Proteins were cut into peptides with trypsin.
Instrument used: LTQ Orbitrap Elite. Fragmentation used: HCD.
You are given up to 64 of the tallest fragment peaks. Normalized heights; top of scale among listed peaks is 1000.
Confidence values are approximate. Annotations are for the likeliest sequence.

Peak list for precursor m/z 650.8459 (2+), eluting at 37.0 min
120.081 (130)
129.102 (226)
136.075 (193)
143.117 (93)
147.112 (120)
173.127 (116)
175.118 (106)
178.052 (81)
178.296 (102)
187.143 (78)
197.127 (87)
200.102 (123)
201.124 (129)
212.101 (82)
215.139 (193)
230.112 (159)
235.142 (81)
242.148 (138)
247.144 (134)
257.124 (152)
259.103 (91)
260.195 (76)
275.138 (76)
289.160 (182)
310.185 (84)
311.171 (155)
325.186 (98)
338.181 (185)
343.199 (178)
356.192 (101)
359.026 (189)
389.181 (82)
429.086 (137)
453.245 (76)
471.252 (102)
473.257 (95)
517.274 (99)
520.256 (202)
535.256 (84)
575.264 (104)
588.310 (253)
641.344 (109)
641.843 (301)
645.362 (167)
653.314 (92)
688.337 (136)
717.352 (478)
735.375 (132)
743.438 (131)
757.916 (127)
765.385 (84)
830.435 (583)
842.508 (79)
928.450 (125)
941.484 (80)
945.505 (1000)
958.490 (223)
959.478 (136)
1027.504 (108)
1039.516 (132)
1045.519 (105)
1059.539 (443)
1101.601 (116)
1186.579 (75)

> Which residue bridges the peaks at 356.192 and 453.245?
The gap equals 97.053 and corresponds to proline (P), which has a residue mass of 97.053.

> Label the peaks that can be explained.
945.505 y8; 830.435 y7-H2O; 717.352 y6-H2O; 641.843 precursor-H2O²⁺; 129.102 y1-H2O; 338.181 b4-H2O; 257.124 b3; 735.375 y6; 200.102 b2; 147.112 y1; 1101.601 y10; 356.192 b4; 325.186 internal-AGVP; 473.257 y8²⁺; 535.256 y4; 453.245 b5

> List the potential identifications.
QAGVPLTVC(+57.02)IDK
Confidence: confident, 99%

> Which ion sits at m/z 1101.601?
It is y10 at m/z 1101.601: the last 10 residues (GVPLTVCIDK), charge 1+.

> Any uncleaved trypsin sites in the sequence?
None.

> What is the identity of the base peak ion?
That's y8 at m/z 945.505, in other words the last 8 residues (PLTVCIDK), charge 1+.